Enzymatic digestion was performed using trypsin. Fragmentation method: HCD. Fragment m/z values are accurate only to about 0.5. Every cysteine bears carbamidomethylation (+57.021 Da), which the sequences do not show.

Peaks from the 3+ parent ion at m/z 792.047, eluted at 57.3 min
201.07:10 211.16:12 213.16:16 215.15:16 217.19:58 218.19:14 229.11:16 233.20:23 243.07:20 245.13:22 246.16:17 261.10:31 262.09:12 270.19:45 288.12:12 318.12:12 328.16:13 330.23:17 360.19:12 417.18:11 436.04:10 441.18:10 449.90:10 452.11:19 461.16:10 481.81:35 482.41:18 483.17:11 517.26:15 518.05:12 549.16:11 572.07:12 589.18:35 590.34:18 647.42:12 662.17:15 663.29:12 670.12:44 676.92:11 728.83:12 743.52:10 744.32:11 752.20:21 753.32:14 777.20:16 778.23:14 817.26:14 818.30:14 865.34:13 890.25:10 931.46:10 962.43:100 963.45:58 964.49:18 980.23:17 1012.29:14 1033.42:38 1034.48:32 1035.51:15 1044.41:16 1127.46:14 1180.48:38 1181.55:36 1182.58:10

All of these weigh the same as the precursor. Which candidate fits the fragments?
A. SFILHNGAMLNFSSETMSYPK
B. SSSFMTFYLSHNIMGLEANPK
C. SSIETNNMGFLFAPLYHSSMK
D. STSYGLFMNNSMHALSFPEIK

Best fit: C
Totals of matched b and y ions: 2 for A, 3 for B, 15 for C and 2 for D.

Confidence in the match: 99%
Explained peaks: y8 = 962.43, y8 13C = 963.45, y10 = 1180.48, y9 = 1033.42, y10 13C = 1181.55, y5 = 589.18, y8^2 = 481.81, y6 = 752.20, y4 = 452.11, y5 13C = 590.34, y18^2 = 1044.41, y9^2 = 517.26, y7 = 865.34, y11^2 = 647.42, b3 = 288.12, b4 = 417.18